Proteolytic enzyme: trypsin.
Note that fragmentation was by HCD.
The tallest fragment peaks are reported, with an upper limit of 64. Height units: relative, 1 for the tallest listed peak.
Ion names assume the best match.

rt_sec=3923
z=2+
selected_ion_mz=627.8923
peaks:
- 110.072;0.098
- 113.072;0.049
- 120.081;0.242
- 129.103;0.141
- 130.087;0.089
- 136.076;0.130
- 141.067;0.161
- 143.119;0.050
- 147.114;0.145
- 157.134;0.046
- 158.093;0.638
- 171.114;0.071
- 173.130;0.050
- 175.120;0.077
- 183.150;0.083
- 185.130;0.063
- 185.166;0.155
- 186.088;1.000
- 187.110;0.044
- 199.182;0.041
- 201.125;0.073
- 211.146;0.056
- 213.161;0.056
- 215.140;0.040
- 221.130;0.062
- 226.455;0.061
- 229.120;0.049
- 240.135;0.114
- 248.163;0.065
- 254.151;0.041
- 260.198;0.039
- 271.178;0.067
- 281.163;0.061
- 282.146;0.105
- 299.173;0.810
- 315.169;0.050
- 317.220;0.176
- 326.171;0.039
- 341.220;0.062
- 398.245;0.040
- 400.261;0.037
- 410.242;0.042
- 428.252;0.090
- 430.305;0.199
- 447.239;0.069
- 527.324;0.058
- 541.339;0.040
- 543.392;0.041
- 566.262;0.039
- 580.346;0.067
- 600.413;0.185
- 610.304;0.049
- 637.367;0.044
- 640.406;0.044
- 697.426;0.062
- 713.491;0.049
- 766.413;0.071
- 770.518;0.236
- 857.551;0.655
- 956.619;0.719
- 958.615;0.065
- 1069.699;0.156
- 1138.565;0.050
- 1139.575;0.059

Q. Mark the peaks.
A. 147.114 y1, 260.198 y2, 317.220 y3, 430.305 y4, 543.392 y5, 600.413 y6, 713.491 y7, 770.518 y8, 857.551 y9, 956.619 y10, 1069.699 y11, 186.088 b2, 299.173 b3, 398.245 b4, 129.103 y1-H2O, 130.087 y1-NH3, 281.163 b3-H2O, 282.146 b3-NH3, 637.367 b7-H2O, 158.093 a2, 271.178 a3, 143.119 internal GL-CO, 157.134 internal AI-CO, 171.114 internal GL, 185.130 internal AI, 185.166 internal IV-CO, 187.110 internal VS, 213.161 internal IV, 315.169 internal SGLG, 341.220 internal GLGL

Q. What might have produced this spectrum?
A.
#1 NAIVSGLGLLGIK, probability 0.99

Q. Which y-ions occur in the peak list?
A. y1, y2, y3, y4, y5, y6, y7, y8, y9, y10 and y11.

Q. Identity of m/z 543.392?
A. m/z 543.392: y5, the last 5 residues (LLGIK), charge 1+.